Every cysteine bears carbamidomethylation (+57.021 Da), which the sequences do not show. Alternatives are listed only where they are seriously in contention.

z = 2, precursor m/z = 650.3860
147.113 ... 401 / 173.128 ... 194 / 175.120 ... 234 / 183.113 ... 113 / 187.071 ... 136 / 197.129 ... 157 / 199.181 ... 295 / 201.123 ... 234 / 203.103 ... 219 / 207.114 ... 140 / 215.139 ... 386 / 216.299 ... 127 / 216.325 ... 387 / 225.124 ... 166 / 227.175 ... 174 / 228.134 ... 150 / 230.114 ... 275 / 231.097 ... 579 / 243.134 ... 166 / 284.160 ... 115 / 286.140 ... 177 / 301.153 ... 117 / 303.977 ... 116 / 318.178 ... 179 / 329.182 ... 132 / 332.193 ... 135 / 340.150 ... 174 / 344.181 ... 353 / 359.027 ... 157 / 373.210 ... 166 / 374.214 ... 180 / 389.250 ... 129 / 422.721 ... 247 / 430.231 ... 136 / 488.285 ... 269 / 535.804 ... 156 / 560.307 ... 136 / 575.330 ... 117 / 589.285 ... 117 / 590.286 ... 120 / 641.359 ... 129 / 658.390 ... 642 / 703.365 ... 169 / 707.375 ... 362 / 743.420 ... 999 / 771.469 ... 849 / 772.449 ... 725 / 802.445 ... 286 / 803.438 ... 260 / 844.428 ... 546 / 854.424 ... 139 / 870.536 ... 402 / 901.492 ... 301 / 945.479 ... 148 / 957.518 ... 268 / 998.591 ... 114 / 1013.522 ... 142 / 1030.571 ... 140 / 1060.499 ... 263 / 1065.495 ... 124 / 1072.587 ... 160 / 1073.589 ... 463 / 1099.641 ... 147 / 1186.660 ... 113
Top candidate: VTTQVLGLGINGK (99%)
Mods: none | Precursor mass error: +1.3 ppm | From protein: non-specific serine/threonine protein kinase (MAPKAPK2, F1MCX5) | Location: 74-86 | Protein's organism: Bos taurus | Precursor neutral mass: 1298.757 Da | Residues the ladder does not order: V1-T2, G7-L8, G9-I10, N11-G12
Identified fragments:
771.47 y8
658.39 y7
870.54 y9
147.11 y1
488.29 y5
201.12 b2
173.13 a2
318.18 y3
228.13 internal-GLG
1099.64 y11
430.23 b4
329.18 internal-TQV
641.36 y7-NH3
301.15 y3-NH3
284.16 b3-H2O
998.59 y10
183.11 b2-H2O

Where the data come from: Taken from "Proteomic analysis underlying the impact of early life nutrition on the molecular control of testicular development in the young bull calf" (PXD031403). Origin (species): Bos taurus. The sample: material: testes parenchyma. Protease used: trypsin. Run on Q Exactive, fragmented with HCD.